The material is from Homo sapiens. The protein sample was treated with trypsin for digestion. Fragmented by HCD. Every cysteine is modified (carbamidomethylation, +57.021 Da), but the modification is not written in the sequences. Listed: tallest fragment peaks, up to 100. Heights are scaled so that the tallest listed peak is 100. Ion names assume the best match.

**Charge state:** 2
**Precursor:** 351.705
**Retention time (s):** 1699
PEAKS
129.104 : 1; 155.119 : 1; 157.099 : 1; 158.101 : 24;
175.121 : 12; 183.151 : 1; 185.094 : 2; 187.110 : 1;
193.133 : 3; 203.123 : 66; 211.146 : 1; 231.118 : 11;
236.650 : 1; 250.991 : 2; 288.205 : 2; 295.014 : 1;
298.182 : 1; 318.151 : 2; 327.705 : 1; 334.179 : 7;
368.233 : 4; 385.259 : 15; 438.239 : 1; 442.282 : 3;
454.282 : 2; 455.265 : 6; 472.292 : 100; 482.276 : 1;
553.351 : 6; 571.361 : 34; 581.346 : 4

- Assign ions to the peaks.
  175.121	y1+
288.205	y2+
385.259	y3+
472.292	y4+
236.650	y4++
571.361	y5+
231.118	b2+
318.151	b3+
368.233	y3-NH3+
454.282	y4-H2O+
455.265	y4-NH3+
553.351	y5-H2O+
203.123	a2+
157.099	int SP-CO
183.151	int PL-CO
185.094	int SP
187.110	int VS
211.146	int PL

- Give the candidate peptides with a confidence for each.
  MVSPLR
Reliability: almost certain

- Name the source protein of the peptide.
  CREB-regulated transcription coactivator 2 (CRTC2, Q53ET0), residues 114 to 119.

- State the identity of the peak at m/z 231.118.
  At m/z 231.118: b2+, corresponding to the first 2 residues (MV), charge 1+.